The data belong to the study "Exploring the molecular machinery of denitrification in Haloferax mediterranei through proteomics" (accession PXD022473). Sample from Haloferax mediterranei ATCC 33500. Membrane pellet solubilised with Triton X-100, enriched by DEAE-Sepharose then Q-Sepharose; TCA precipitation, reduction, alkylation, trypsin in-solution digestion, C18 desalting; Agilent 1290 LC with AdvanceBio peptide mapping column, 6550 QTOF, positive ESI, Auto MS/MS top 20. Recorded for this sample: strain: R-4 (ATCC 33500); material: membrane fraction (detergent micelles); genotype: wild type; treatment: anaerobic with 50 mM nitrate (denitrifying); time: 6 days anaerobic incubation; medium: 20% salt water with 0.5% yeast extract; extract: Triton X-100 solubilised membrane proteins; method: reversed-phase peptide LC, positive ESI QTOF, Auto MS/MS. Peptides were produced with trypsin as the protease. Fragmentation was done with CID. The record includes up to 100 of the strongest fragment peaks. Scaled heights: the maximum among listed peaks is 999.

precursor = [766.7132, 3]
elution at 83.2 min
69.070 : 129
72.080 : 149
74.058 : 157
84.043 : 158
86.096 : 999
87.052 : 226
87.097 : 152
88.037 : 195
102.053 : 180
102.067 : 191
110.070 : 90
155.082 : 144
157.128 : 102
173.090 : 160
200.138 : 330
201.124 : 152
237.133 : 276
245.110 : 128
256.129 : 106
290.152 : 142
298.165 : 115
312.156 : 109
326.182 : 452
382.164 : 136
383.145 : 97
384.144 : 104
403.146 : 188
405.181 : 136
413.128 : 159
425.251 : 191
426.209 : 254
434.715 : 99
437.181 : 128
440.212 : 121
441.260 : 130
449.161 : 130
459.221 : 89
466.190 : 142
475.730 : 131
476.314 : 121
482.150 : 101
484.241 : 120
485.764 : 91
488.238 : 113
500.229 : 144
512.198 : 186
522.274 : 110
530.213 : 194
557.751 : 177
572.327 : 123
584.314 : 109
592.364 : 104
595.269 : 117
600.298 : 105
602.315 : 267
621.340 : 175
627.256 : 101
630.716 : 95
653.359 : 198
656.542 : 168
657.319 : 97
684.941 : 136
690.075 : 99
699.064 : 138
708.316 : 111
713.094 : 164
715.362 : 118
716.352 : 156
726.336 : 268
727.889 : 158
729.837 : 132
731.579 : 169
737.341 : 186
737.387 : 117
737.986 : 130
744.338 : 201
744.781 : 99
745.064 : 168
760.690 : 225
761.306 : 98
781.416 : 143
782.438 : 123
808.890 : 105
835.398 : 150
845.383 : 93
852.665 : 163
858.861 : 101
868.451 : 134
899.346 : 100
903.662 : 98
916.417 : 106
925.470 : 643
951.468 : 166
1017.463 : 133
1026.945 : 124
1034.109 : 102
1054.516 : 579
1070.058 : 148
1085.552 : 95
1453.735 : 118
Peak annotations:
y3: 326.18
y4: 425.25
y6: 653.36
y7: 781.42
y8: 868.45
y9: 925.47
y10: 1054.52
y11^2: 584.31
y14: 1453.74
b5: 530.21
b7: 744.34
b8: 845.38
b9: 916.42
b10: 1017.46
y8-NH3^2: 426.21
b4-H2O: 413.13
b5-H2O: 512.20
b7-H2O: 726.34
a1: 102.05
parent-H2O^3: 760.69
immonium V: 72.08
immonium E-H2O: 84.04
immonium L/I: 86.10
immonium H: 110.07
Suggested sequence: EGDEVTLTATNIEGSQDIVHGL
P(correct): 99%
Mods: none
Calculated mass: 2297.1023 Da
Share of listed intensity explained: 36%
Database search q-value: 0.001
Species: Haloferax mediterranei
Peptide ends: one end was not made by the enzyme